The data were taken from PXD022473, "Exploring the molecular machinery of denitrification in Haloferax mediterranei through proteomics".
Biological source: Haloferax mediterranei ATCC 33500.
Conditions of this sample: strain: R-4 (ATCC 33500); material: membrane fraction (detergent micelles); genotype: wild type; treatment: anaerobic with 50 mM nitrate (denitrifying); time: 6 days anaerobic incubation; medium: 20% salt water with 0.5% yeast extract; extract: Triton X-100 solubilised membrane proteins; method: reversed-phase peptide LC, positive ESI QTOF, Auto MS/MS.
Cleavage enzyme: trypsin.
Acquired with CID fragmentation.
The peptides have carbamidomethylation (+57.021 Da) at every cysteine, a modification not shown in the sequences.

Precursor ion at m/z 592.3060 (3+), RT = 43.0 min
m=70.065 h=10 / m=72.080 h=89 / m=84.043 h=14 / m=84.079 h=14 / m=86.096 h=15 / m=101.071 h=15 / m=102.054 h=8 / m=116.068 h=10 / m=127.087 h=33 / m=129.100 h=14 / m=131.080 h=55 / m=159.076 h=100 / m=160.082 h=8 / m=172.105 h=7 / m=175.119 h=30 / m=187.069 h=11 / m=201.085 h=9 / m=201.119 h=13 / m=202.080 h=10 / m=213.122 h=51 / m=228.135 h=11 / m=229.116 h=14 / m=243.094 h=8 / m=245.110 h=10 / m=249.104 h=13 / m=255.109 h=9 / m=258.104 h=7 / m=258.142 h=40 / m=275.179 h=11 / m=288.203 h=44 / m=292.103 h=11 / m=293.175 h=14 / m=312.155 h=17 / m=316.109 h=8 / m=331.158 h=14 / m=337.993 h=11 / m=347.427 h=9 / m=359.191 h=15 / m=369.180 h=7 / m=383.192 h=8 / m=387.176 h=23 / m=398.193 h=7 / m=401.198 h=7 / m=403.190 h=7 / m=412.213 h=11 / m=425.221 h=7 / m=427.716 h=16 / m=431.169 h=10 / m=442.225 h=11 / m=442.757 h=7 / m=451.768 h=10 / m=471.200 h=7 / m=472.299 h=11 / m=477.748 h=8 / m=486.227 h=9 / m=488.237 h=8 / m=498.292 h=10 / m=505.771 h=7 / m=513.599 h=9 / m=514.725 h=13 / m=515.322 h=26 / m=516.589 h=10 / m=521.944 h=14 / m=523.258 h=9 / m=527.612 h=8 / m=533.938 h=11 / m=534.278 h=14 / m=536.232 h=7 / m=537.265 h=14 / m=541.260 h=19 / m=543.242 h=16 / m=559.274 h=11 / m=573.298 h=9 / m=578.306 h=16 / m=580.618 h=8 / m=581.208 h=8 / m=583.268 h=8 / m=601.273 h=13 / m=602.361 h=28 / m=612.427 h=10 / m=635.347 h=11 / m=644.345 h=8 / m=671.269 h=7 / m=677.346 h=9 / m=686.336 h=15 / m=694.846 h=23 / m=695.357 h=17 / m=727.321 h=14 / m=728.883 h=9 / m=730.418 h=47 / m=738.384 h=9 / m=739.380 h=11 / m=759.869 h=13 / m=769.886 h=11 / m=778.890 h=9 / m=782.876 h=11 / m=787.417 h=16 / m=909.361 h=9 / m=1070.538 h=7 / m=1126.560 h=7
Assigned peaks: 175.119 = y1, 288.203 = y2, 515.322 = y4, 602.361 = y5, 730.418 = y6, 644.345 = y11^2, 159.076 = b2, 258.142 = b3, 488.237 = b5, 559.274 = b6, 293.175 = y5-17^2, 442.757 = y7-17^2, 1070.538 = y9-17, 686.336 = y12-17^2, 369.180 = b4-18, 541.260 = b6-18, 727.321 = b8-18, 514.725 = b10-17^2, 131.080 = a2, 486.227 = internal GEK[Carbamyl]Q, 72.080 = immonium V, 84.043 = immonium E-18, 86.096 = immonium L/I, 101.071 = immonium Q, 102.054 = immonium E, 160.082 = b2+i
Candidates, best first:
#1 SAVETAEGEK[Carbamyl]QSNIIR [90%]
PTMs: carbamylation on K10 | Theoretical neutral mass: 1773.8857 Da | Intensity explained: 43% | Backbone bonds with an ion: 9 of 15 | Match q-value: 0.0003 | Organism: Haloferax mediterranei | Observed mass: 1773.896 Da | Order not shown by the fragments: S1-A2, E4-T5, E7-K10, N13-I14